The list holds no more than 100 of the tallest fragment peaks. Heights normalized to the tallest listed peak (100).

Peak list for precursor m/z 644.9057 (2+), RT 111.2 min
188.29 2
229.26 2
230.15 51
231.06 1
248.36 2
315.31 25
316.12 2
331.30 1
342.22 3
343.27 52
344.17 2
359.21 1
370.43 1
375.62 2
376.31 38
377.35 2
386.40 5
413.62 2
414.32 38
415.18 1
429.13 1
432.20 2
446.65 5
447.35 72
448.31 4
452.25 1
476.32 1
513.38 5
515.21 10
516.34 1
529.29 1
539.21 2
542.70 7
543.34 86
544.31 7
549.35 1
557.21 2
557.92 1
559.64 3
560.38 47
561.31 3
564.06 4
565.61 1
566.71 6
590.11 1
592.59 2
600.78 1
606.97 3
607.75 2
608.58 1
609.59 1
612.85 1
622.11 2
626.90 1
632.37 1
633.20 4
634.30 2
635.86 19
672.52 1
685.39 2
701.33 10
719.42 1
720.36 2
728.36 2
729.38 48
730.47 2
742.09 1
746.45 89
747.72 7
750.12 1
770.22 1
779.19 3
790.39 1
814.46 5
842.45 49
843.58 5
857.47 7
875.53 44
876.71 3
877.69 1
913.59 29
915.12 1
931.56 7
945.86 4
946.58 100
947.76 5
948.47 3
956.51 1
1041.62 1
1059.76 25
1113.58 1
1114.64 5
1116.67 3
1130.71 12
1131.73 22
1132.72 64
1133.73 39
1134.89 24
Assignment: [TMT6plex]-IAEWIAK[TMT6plex] (0.90) / [TMT6plex]-LAEWIAK[TMT6plex] (0.05)
Mods: a TMT 6/10/11-plex tag on the N-terminus and a TMT 6/10/11-plex tag on K7
Molecular formula: C56[13C]8H103N11[15N]2O14
Monoisotopic mass: 1287.7957 Da
Mass error: +0.9 ppm
Cleavages seen: 6 of 6
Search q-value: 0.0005
Measured neutral mass: 1287.797 Da
Assignments, taking the likeliest candidate:
315.31,a1
343.27,b1
376.31,y1
377.35,y1 13C
386.40,a2
414.32,b2
415.18,b2 13C
447.35,y2
448.31,y2 13C
515.21,a3
543.34,b3
544.31,b3 13C
560.38,y3
561.31,y3 13C
635.86,precursor-H2O++
729.38,b4
730.47,b4 13C
746.45,y4
842.45,b5
843.58,b5 13C
857.47,y5-H2O
875.53,y5
876.71,y5 13C
913.59,b6
946.58,y6
947.76,y6 13C

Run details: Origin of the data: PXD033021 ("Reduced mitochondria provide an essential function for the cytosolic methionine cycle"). The origin of the sample is Paratrimastix pyriformis. The sample: material: cells; tmt channels: differential centrifugation subcellular fractions (LOPIT). Proteins were proteolysed with trypsin. Run on Orbitrap Fusion, fragmented with CID. Low-resolution MS/MS; allow 0.5 m/z on fragment masses.